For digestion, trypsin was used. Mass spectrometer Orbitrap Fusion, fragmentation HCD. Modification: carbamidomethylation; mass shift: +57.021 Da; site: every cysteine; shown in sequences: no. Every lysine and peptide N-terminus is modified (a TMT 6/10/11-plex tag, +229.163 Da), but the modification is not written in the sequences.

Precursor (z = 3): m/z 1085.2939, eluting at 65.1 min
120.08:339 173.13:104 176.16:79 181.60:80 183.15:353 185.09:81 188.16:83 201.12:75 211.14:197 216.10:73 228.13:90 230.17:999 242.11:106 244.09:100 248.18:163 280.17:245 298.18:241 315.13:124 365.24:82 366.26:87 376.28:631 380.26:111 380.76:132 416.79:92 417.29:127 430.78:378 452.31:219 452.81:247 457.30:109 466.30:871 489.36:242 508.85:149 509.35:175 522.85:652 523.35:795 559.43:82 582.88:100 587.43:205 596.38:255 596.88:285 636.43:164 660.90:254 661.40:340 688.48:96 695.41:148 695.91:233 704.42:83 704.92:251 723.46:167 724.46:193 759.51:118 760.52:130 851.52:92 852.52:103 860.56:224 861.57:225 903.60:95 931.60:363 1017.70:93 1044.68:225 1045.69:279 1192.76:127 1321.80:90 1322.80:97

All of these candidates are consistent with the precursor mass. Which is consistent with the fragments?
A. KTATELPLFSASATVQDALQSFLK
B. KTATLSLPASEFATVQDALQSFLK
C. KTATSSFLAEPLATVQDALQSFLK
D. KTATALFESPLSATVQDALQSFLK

The answer is D.

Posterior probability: 99%
Fragment annotation: 376.28 (y1), 489.36 (y2), 636.43 (y3), 723.46 (y4), 851.52 (y5), 587.43 (b1), 688.48 (b2), 759.51 (b3), 380.26 (b3²⁺), 860.56 (b4), 430.78 (b4²⁺), 931.60 (b5), 466.30 (b5²⁺), 1044.68 (b6), 522.85 (b6²⁺), 596.38 (b7²⁺), 660.90 (b8²⁺), 704.42 (b9²⁺), 457.30 (b5-H2O²⁺), 695.41 (b9-H2O²⁺), 559.43 (a1), 903.60 (a5), 173.13 (int. LS-CO), 183.15 (int. PL-CO), 185.09 (int. SP), 201.12 (int. LS), 211.14 (int. PL), 216.10 (int. QS), 228.13 (int. VQ), 244.09 (int. QD), 280.17 (int. SPL-H2O), 298.18 (int. SPL), 315.13 (int. QDA), 120.08 (imm F), 230.17 (tag ion), 523.35 (b6²⁺+i), 596.88 (b7²⁺+i), 661.40 (b8²⁺+i), 695.91 (b9-H2O²⁺+i), 861.57 (b4+i), 1045.69 (b6+i)